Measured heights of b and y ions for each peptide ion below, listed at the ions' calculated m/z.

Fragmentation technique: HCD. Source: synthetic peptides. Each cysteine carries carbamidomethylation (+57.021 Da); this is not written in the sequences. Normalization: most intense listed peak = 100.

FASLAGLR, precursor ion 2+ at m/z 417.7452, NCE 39
175.1190   100.0 y1
219.1128   24.1 b2
288.2030   11.4 y2
306.1448   10.0 b3
345.2245   10.0 y3
416.2616   29.6 y4
529.3456   10.6 y5
616.3777   64.4 y6
687.4148   25.8 y7

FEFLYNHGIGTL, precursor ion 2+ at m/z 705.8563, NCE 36
132.1019   8.9 y1
233.1496   3.2 y2
277.1183   100.0 b2
424.1867   17.2 b3
437.7245   0.6 y8++
460.2766   2.0 y5
537.2708   1.0 b4
597.3355   21.1 y6
700.3341   0.6 b5
711.3784   7.5 y7
814.3770   0.6 b6
874.4418   12.5 y8
951.4359   1.7 b7
987.5258   7.6 y9
1008.4574   4.7 b8
1121.5415   1.2 b9
1134.5942   7.7 y10
1178.5629   0.9 b10
1263.6368   1.3 y11

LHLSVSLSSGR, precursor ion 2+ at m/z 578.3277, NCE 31
175.1190   2.3 y1
232.1404   0.7 y2
251.1503   90.9 b2
319.1725   1.2 y3
364.2343   29.4 b3
406.2045   3.6 y4
419.2451   1.3 b8++
451.2664   3.4 b4
519.2885   3.5 y5
521.7856   40.8 y10++
550.3348   1.8 b5
606.3206   20.0 y6
637.3668   0.9 b6
705.3890   12.8 y7
792.4210   72.7 y8
905.5051   100.0 y9
1042.5640   0.8 y10

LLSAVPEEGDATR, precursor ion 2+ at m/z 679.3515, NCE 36
175.1190   6.7 y1
227.1754   16.1 b2
276.1666   1.4 y2
314.2074   8.2 b3
347.2037   19.6 y3
385.2445   4.7 b4
437.6987   9.4 y8++
462.2307   1.1 y4
484.3130   1.0 b5
487.2329   0.5 y9++
519.2521   9.8 y5
648.2947   11.4 y6
777.3373   4.8 y7
874.3901   100.0 y8
973.4585   7.1 y9
1044.4956   4.4 y10
1131.5277   17.0 y11
1244.6117   0.7 y12

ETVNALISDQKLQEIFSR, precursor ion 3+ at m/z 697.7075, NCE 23
175.1190   0.6 y1
231.0975   7.2 b2
262.1510   2.6 y2
330.1660   2.5 b3
390.2060   1.0 y6++
409.2194   5.9 y3
444.2089   3.3 b4
510.7955   3.2 y8++
515.2460   5.8 b5
522.3035   4.8 y4
574.8248   6.6 y9++
628.3301   4.1 b6
632.3383   17.0 y10++
651.3461   9.4 y5
675.8542   99.2 y11++
732.3963   100.0 y12++
741.4141   2.5 b7
779.4046   10.9 y6
785.4096   0.8 b14++
788.9383   67.9 y13++
824.4568   30.0 y14++
828.4462   0.9 b8
881.4783   40.0 y15++
892.4887   5.4 y7
931.0125   25.7 y16++
981.5364   2.4 y17++

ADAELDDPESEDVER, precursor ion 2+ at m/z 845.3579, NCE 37
175.1190   14.7 y1
187.0713   22.0 b2
258.1085   24.8 b3
304.1616   4.5 y2
387.1510   11.1 b4
403.2299   19.6 y3
480.7171   2.0 y8++
500.2351   1.5 b5
518.2569   8.9 y4
538.2305   0.3 y9++
615.2620   0.3 b6
647.2995   3.4 y5
734.3315   15.7 y6
863.3741   5.0 y7
960.4269   100.0 y8
1075.4539   13.0 y9
1172.4590   1.2 b11
1190.4807   15.3 y10
1303.5648   8.2 y11
1432.6074   1.1 y12
1503.6445   0.5 y13

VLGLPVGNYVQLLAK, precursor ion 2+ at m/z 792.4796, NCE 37
147.1128   4.7 y1
213.1598   48.9 b2
218.1499   7.5 y2
270.1812   100.0 b3
331.2340   4.7 y3
383.2653   2.1 b4
444.3181   6.0 y4
480.3181   0.8 b5
572.3766   10.1 y5
601.3506   6.4 y11++
671.4450   5.7 y6
834.5084   2.8 y7
948.5513   2.0 y8
1005.5728   18.4 y9
1104.6411   5.9 y10
1201.6940   23.2 y11
1371.7994   1.9 y13

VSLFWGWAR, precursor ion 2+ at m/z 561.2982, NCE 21
175.1190   5.0 y1
187.1077   28.6 b2
246.1561   8.7 y2
300.1918   16.8 b3
338.1717   1.3 y5++
411.7059   6.8 y6++
432.2354   9.9 y3
447.2602   22.7 b4
468.2480   36.2 y7++
489.2568   64.0 y4
511.7640   7.0 y8++
633.3395   13.9 b5
675.3362   100.0 y5
690.3610   2.5 b6
822.4045   84.8 y6
876.4403   3.1 b7
935.4886   43.5 y7
947.4774   1.7 b8
1022.5207   28.0 y8